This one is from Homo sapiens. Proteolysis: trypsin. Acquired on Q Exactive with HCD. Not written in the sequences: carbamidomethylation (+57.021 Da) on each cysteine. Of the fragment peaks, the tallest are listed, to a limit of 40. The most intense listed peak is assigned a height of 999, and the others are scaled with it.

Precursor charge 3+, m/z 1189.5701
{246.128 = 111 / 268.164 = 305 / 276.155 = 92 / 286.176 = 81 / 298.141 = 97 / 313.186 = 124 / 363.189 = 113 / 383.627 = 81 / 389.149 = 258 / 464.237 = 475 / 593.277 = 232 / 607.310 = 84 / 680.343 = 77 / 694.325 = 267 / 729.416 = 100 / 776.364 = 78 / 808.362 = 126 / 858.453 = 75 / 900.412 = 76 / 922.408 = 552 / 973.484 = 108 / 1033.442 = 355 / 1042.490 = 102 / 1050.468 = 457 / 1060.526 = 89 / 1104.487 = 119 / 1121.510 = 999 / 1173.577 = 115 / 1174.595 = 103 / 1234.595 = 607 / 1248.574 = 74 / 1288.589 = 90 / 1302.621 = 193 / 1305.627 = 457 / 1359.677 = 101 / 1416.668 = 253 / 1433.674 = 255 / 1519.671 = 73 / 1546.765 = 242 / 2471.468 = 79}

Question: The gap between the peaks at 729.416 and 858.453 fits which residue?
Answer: The gap equals 129.037 and corresponds to glutamate (E), which has a residue mass of 129.043.

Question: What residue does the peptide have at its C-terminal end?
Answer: Lysine, i.e. K.

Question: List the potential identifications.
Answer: ITAVDKTEDSLEGCLDCLLQALAQNNTETSEK - high

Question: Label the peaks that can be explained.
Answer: 268.16 b3-H2O; 276.16 y2; 286.18 b3; 313.19 LQA internal; 363.19 y3; 389.15 CLD internal; 464.24 y4; 593.28 y5; 680.34 b13^2; 694.33 y6; 729.42 b7; 808.36 y7; 858.45 b8; 922.41 y8; 973.48 b9; 1033.44 y9-NH3; 1042.49 b10-H2O; 1050.47 y9; 1060.53 b10; 1104.49 y10-NH3; 1121.51 y10; 1173.58 b11; 1234.60 y11; 1288.59 y12-NH3; 1302.62 b12; 1305.63 y12; 1359.68 b13; 1416.67 y13-NH3; 1433.67 y13; 1519.67 b14; 1546.77 y14

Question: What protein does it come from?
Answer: Rap1 GTPase-GDP dissociation stimulator 1 (RAP1GDS1, P52306), residues 13 to 44.

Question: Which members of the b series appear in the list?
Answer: b3, b7, b8, b9, b10, b11, b12, b13 and b14.